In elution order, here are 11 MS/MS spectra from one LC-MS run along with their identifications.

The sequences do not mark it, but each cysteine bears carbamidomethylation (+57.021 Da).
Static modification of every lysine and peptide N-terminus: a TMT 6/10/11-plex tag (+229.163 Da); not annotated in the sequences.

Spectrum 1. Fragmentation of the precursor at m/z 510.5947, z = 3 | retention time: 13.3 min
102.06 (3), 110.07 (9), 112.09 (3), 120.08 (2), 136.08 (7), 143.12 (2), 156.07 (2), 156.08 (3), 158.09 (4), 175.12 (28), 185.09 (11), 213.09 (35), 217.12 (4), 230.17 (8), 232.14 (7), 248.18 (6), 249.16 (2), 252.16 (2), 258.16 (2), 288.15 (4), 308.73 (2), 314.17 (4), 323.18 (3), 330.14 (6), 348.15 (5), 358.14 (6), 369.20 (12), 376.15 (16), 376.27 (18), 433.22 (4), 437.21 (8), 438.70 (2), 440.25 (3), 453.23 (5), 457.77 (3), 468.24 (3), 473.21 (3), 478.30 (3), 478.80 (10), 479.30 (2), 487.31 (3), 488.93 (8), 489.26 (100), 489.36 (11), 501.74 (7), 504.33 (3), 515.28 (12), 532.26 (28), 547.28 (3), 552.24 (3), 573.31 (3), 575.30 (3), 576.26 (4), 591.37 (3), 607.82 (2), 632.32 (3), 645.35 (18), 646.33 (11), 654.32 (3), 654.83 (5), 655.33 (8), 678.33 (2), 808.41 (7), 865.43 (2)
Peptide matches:
* M(ox)KEDDFDR 90%
Peaks accounted for: 489.26: p-CH4SO^3+, 175.12: y1, 230.17: whole tag, 437.21: y3, 158.09: y1-NH3, 102.06: imm. E, 112.09: imm. R-NH3, 552.24: y4, 547.28: b5^2+, 678.33: b7^2+, 120.08: imm. F

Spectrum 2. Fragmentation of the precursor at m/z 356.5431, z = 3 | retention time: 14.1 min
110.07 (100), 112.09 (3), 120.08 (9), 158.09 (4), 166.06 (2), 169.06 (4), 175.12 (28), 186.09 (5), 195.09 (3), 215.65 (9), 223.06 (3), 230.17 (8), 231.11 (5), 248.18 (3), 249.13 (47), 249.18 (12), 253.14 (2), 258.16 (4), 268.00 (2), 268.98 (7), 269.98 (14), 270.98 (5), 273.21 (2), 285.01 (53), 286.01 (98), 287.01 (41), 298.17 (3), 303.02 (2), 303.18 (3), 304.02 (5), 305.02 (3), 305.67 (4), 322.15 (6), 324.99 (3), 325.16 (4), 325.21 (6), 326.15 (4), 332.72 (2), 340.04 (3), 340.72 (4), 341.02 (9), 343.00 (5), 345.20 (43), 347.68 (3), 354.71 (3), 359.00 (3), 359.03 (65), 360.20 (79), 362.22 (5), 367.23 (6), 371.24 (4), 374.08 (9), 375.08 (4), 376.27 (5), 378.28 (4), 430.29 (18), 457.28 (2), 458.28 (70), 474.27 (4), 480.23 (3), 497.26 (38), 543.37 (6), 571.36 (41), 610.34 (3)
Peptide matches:
* DILHGQR 99%
Peaks accounted for: 110.07: imm. H, 360.20: y3, 458.28: b2, 249.13: y4^2+, 345.20: b1, 571.36: b3, 497.26: y4, 175.12: y1, 430.29: a2, 230.17: whole tag, 543.37: a3, 186.09: internal-GQ, 158.09: y1-NH3, 305.67: y5^2+, 354.71: b4^2+, 112.09: imm. R-NH3, 195.09: internal-HG, 610.34: y5, 480.23: y4-NH3, 303.18: y2

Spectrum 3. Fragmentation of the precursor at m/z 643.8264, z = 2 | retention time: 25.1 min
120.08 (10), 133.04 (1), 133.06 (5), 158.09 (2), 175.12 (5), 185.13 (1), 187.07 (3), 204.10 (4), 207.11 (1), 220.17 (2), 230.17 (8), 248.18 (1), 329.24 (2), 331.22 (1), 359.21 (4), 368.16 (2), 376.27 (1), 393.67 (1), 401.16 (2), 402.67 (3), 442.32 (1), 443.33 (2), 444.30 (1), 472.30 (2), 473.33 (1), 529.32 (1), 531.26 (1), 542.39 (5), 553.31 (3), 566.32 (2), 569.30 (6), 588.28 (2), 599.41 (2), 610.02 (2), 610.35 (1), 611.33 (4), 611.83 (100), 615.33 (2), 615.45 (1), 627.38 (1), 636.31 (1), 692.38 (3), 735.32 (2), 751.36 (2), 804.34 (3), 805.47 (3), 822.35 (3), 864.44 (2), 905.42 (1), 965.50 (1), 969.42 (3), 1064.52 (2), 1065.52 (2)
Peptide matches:
* EIGYICM(ox)R 90%
Peaks accounted for: 611.83: p-CH4SO^2+, 230.17: whole tag, 175.12: y1, 359.21: b1, 692.38: b4, 805.47: b5, 864.44: y7-CH4SO, 158.09: y1-NH3, 751.36: y6-CH4SO, 472.30: b2, 133.04: imm. C(cam), 331.22: a1, 529.32: b3, 444.30: a2, 965.50: b6

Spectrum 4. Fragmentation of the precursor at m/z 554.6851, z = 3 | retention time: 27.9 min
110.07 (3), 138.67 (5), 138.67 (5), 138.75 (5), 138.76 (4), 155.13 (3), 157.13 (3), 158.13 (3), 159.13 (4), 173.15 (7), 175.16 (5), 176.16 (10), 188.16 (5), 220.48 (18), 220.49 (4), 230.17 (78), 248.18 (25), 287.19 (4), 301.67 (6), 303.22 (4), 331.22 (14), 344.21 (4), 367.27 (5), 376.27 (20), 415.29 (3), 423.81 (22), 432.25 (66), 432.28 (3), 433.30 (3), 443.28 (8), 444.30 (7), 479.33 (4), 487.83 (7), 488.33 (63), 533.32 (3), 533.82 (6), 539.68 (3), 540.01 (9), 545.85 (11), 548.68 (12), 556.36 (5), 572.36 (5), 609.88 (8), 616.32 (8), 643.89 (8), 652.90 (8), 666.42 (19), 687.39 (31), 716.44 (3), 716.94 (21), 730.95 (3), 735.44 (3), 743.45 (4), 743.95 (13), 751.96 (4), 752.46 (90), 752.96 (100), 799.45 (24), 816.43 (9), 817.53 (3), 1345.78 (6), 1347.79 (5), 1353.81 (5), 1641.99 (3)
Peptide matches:
* TLQDELKK 99%
Peaks accounted for: 230.17: whole tag, 488.33: y4^2+, 687.39: b4, 423.81: y3^2+, 376.27: y1, 666.42: y7^2+, 331.22: b1, 548.68: p-H2O^3+, 545.85: y5^2+, 816.43: b5, 643.89: b7^2+, 609.88: y6^2+, 444.30: b2, 572.36: b3, 367.27: y2^2+, 479.33: y4-H2O^2+, 303.22: a1

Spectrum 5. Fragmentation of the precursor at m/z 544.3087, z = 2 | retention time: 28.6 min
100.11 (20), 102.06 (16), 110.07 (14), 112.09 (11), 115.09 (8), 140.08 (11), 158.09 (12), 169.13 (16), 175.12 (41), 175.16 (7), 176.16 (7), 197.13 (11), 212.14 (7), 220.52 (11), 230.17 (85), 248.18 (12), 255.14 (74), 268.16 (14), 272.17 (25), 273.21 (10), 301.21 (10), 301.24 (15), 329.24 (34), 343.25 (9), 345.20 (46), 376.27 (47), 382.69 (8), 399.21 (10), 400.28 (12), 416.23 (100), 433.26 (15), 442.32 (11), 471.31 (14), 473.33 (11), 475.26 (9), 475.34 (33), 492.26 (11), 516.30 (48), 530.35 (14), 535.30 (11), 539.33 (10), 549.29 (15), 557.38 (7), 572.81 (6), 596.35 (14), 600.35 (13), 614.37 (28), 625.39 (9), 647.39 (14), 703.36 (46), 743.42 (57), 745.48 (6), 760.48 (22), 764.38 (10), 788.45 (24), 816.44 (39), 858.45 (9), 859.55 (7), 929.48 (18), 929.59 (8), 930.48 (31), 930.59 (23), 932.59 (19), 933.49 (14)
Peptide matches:
* DFGPGIPR 99%
Peaks accounted for: 230.17: whole tag, 255.14: y2-NH3, 743.42: y7, 345.20: b1, 703.36: b5, 175.12: y1, 816.44: b6, 272.17: y2, 788.45: a6, 549.29: b3, 268.16: internal-PGI, 596.35: y6, 158.09: y1-NH3, 535.30: p-H2O^2+, 112.09: imm. R-NH3, 492.26: b2, 539.33: y5

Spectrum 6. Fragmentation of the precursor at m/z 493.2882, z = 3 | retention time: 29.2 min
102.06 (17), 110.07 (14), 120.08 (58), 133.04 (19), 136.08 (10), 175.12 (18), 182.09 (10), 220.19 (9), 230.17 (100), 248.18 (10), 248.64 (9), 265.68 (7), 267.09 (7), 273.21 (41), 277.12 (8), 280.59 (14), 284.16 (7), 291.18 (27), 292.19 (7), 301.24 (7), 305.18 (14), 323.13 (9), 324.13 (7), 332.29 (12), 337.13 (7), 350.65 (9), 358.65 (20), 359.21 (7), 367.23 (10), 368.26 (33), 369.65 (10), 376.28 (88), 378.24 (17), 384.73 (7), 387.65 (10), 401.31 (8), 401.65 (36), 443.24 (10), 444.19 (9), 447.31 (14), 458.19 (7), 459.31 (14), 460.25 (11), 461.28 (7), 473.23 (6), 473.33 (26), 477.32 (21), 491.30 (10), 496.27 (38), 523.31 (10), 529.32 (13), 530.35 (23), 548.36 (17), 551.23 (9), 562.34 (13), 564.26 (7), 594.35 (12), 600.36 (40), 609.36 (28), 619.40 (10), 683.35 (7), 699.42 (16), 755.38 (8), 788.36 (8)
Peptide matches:
* DALAVCAATK 99%
Peaks accounted for: 230.17: whole tag, 376.28: y1, 600.36: b4, 530.35: y3-H2O, 477.32: y2, 133.04: imm. C(cam), 548.36: y3, 699.42: b5, 459.31: y2-H2O, 529.32: b3, 619.40: y4, 265.68: y3-H2O^2+

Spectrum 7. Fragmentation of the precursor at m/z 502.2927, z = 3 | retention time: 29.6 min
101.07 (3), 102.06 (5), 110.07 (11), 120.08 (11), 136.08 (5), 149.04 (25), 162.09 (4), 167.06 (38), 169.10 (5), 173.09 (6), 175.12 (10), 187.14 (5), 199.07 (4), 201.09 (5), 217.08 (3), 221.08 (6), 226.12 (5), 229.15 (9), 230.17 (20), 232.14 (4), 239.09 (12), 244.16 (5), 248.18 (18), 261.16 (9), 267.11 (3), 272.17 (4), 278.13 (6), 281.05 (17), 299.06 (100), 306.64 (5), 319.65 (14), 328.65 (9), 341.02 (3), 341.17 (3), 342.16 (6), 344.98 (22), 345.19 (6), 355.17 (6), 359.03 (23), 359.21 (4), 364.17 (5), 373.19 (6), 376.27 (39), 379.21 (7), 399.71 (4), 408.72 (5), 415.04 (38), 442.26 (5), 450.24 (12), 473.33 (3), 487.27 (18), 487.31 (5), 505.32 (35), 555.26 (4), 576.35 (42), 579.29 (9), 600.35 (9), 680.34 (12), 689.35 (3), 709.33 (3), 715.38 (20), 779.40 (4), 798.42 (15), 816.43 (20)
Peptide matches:
* EQIDTLAEK 99%
Peaks accounted for: 576.35: y3, 376.27: y1, 505.32: y2, 715.38: b4, 816.43: b5, 230.17: whole tag, 487.27: b2, 798.42: b5-H2O, 600.35: b3, 102.06: imm. E, 487.31: y2-H2O, 244.16: y2-H2O^2+, 359.21: b1, 101.07: imm. Q

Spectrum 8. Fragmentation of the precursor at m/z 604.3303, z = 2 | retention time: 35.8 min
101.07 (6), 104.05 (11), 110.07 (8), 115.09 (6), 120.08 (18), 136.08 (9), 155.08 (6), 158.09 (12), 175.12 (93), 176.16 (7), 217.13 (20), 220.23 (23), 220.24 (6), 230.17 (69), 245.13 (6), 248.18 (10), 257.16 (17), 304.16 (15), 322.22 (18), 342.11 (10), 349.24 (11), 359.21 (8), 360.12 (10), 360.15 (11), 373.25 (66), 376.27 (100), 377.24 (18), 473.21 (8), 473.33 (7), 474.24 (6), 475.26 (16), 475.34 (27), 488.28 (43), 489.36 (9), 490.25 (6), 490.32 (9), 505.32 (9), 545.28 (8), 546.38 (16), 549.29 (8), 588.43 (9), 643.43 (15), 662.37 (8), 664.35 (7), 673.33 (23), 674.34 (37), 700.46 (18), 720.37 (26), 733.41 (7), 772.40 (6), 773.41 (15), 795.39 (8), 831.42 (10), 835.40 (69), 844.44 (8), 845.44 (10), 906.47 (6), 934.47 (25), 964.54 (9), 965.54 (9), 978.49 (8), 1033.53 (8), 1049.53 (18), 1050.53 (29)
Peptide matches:
* FLDDDVVR 99%
Peaks accounted for: 175.12: y1, 835.40: b5, 230.17: whole tag, 373.25: y3, 488.28: y4, 934.47: b6, 120.08: imm. F, 377.24: b1, 257.16: y2-NH3, 158.09: y1-NH3, 349.24: a1, 831.42: y7, 490.32: b2, 1033.53: b7

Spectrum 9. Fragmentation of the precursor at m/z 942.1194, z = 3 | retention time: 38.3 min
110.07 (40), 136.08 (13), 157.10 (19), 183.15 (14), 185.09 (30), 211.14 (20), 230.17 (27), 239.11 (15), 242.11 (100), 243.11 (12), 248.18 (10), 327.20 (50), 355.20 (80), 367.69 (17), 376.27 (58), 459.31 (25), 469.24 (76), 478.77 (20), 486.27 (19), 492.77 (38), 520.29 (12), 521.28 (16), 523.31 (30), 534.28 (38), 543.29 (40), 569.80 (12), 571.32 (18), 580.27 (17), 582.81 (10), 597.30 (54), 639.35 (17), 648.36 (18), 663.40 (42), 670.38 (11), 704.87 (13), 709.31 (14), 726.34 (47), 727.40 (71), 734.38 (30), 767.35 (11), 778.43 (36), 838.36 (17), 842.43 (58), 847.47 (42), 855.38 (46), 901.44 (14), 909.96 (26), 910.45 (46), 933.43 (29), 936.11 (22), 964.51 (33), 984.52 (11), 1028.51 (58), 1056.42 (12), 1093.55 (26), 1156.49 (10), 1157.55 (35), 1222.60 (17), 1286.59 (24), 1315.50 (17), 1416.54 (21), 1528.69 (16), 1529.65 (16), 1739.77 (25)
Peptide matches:
* GFHYIHTPIITGSDCEGAGEMFR 99%
Peaks accounted for: 847.47: b5, 543.29: b7^2+, 110.07: imm. H, 534.28: b7-H2O^2+, 492.77: b6^2+, 734.38: b4, 230.17: whole tag, 1739.77: y16, 936.11: p-H2O^3+, 1416.54: y13, 571.32: b3, 648.36: b9^2+, 1315.50: y12, 367.69: b4^2+, 639.35: b9-H2O^2+, 136.08: imm. Y, 1056.42: y9, 984.52: b6, 767.35: y7, 582.81: b8-H2O^2+

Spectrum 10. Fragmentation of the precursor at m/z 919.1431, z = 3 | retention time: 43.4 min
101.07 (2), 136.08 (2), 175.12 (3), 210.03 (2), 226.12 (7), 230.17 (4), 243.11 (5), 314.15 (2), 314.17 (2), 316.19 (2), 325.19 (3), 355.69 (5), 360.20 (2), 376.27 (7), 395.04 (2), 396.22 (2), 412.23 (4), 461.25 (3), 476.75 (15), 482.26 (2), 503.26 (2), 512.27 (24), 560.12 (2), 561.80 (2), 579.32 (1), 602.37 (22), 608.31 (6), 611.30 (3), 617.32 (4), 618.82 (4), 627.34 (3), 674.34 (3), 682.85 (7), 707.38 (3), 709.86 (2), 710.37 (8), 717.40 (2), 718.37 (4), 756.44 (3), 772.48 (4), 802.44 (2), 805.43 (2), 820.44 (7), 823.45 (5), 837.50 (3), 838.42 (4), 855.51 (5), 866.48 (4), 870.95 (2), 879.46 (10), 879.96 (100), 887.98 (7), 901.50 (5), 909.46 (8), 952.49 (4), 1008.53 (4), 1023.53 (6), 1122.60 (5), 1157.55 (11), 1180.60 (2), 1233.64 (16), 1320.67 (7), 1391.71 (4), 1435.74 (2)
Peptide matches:
* DHEVIEAVNQASPQVAMVFTGQR 99%
Peaks accounted for: 512.27: b7^2+, 1233.64: y11, 476.75: b6^2+, 909.46: y8, 710.37: b4, 226.12: internal-PQ, 682.85: b10^2+, 1320.67: y12, 1023.53: b7, 608.31: y5, 243.11: internal-NQ, 1122.60: b8, 355.69: b4^2+, 823.45: b5, 838.42: y7, 952.49: b6, 617.32: y11^2+, 230.17: whole tag, 618.82: b9^2+, 718.37: b11^2+, 1391.71: y13, 1008.53: y9, 412.23: b5^2+, 674.34: b10-NH3^2+, 325.19: internal-PQV, 707.38: y6, 461.25: y4, 611.30: b3, 175.12: y1, 561.80: b8^2+, 101.07: imm. Q, 360.20: y3, 314.15: internal-NQA, 709.86: b11-NH3^2+, 482.26: b2, 1435.74: b11, 503.26: b7-H2O^2+, 396.22: internal-PQVA, 314.17: internal-IEA

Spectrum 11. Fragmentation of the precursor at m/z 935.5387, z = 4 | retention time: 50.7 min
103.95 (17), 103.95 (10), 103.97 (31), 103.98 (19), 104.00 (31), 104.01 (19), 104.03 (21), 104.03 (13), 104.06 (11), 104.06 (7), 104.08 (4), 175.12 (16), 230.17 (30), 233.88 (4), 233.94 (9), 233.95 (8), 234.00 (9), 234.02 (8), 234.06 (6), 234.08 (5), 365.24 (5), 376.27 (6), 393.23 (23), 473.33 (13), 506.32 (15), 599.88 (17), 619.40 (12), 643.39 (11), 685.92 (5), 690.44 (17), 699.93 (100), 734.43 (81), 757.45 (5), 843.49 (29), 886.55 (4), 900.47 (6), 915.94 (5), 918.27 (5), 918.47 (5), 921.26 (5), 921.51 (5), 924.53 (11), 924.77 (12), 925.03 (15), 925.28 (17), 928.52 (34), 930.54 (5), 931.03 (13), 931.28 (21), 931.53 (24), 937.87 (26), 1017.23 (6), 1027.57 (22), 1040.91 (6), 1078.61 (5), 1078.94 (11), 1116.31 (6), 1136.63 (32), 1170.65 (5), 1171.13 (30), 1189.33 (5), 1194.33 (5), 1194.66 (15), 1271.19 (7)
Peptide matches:
* YILAPVGVRPGDTLLSGDTADIKPGNALTLSR 90%
Peaks accounted for: 699.93: y11^2+, 734.43: b12^2+, 928.52: y9, 1136.63: y20^2+, 230.17: whole tag, 1171.13: b21^2+, 843.49: y14^2+, 937.87: b23^3+, 931.53: p-NH3^4+ iso1, 393.23: b1, 1027.57: b18^2+, 931.28: p-NH3^4+, 690.44: b4, 599.88: b9^2+, 175.12: y1, 506.32: b2, 931.03: p-H2O^4+, 619.40: b3, 1078.94: y30^3+ iso1, 643.39: y10^2+, 1271.19: y23^2+, 1116.31: y31^3+, 1040.91: y29^3+, 1017.23: y28^3+, 1078.61: y30^3+, 757.45: y12^2+, 365.24: a1, 886.55: b6

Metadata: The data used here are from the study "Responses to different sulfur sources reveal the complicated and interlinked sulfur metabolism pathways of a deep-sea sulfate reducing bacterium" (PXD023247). Sample origin: Oceanidesulfovibrio marinus. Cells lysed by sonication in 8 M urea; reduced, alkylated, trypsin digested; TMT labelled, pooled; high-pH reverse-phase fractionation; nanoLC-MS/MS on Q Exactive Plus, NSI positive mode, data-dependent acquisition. The sample: run type: fraction series; strain: CS1; material: cells. The proteins had been digested by trypsin. MS instrument: Q Exactive Plus | fragmentation: HCD.